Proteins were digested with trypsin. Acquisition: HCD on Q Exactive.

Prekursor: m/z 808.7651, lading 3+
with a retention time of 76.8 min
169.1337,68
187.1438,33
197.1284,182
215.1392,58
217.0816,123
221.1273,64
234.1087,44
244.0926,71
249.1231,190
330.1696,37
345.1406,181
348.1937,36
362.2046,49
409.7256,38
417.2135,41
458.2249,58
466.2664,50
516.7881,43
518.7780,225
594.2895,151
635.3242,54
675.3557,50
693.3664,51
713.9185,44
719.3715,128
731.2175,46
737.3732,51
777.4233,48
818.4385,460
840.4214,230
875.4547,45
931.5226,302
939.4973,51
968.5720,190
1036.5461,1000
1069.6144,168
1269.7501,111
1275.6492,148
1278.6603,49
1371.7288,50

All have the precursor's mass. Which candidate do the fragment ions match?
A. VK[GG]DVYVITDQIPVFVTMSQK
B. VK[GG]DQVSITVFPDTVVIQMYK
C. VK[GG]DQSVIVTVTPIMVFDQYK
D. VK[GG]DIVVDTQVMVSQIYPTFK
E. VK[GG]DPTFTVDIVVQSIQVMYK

Pick A, VK[GG]DVYVITDQIPVFVTMSQK. b and y ions that find a matching peak: 14 for A, 0 for B, 0 for C, 0 for D and 0 for E.

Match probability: 0.99
Annotated peaks: 169.1337: int(PV-28); 187.1438: int(IT-28); 197.1284: int(PV); 215.1392: int(IT); 217.0816: int(TD); 244.0926: int(DQ); 345.1406: int(TDQ); 348.1937: int(FVT); 362.2046: y3; 409.7256: b6^2+; 458.2249: int(ITDQ); 466.2664: b7^2+; 516.7881: b8^2+; 518.7780: y9^2+; 594.2895: y5; 675.3557: y6-18; 693.3664: y6; 719.3715: b5; 818.4385: b6; 840.4214: y7; 931.5226: b7; 939.4973: y8; 1036.5461: y9; 1275.6492: b10; 1371.7288: b11-17